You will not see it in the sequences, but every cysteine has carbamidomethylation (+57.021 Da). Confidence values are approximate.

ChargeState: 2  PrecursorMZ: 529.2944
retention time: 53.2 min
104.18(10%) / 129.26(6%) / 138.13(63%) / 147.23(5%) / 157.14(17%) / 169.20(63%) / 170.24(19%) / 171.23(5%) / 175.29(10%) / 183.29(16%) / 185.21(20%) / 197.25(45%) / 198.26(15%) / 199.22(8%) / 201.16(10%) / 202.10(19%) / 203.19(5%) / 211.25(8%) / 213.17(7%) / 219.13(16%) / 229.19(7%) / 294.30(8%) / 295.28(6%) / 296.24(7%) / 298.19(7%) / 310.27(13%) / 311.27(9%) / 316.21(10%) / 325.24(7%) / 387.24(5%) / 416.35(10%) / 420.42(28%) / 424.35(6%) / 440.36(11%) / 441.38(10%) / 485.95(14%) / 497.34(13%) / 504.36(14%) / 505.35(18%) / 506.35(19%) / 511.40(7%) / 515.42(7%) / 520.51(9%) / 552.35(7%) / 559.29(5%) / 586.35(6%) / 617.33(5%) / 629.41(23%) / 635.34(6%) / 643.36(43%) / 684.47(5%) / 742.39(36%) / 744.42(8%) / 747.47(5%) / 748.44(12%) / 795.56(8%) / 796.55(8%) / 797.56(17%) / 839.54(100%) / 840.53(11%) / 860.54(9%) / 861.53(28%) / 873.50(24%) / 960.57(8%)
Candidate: AM(ox)PLNVAGIR, probability 99%
Modified residues: oxidation on M2
Monoisotopic mass: 1056.5750 Da
From protein: Putative virion structural protein 2 (SPN3US_0048, G5DEE1)
Protein positions: 120-129
Taxon: Salmonella phage
Labelled peaks: 157.14 y1-H2O | 175.29 y1 | 201.16 b2-H2O | 219.13 b2 | 298.19 b3-H2O | 316.21 b3 | 416.35 y4 | 420.42 y8(2+) | 515.42 y5 | 520.51 parent-H2O(2+) | 629.41 y6 | 742.39 y7 | 839.54 y8 | 840.53 y8 M+1

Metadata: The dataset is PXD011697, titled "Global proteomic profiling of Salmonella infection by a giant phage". Organism: Salmonella phage SPN3US. The sample: material: cells; medium: M9CA medium with glucose. Protein cleavage by trypsin. The peptides were measured on Orbitrap Fusion Lumos. Fragment masses are of low resolution, good to about 0.5 m/z.